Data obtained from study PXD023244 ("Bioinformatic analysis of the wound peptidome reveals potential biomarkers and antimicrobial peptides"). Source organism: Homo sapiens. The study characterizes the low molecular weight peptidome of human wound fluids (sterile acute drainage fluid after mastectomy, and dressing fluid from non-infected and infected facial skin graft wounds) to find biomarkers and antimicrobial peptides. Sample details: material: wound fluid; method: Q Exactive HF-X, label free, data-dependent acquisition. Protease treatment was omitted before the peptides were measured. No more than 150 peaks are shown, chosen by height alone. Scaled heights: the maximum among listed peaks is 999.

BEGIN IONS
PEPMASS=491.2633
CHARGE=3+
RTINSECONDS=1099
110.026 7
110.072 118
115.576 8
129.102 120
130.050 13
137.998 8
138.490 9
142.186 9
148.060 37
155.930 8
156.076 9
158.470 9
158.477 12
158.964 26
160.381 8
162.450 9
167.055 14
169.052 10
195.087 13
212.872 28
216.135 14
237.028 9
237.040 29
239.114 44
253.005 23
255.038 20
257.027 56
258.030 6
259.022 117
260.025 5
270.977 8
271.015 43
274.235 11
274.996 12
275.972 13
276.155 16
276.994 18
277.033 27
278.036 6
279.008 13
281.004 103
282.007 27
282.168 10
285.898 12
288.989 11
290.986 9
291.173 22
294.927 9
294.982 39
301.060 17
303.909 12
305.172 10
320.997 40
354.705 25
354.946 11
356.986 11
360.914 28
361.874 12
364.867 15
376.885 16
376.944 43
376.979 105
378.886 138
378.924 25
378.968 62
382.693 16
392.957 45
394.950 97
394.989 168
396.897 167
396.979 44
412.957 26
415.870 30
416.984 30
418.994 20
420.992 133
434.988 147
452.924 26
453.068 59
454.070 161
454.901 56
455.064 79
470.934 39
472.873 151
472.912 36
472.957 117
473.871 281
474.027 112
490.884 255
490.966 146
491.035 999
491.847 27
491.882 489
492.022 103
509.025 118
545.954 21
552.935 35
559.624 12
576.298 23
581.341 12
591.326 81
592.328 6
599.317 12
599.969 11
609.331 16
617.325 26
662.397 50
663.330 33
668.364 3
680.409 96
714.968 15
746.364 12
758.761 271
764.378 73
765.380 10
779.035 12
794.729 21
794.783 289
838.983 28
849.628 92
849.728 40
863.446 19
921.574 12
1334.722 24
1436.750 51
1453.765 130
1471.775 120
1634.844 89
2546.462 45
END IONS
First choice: HTEKLVTSKGDKE
Conf.: very likely
Elemental formula: C62H106N18O23
Calculated mass: 1470.7678 Da
Error: +0.2 ppm
Cleavages seen: 8 of 12
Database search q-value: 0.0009
Protein: Fibrinogen alpha chain (FGA, P02671)
Location: 429-441
Fragment matches: 148.060 y1 | 276.155 y2 | 576.298 y5 | 663.330 y6 | 764.378 y7 | 382.693 y7++ | 863.446 y8 | 1334.722 y12 | 239.114 b2 | 609.331 b5 | 305.172 b5++ | 354.705 b6++ | 130.050 y1-H2O | 746.364 y7-H2O | 591.326 b5-H2O | 581.341 a5 | 1471.775 precursor | 110.072 H immonium | 592.328 b5-H2O M+1 | 765.380 y7 M+1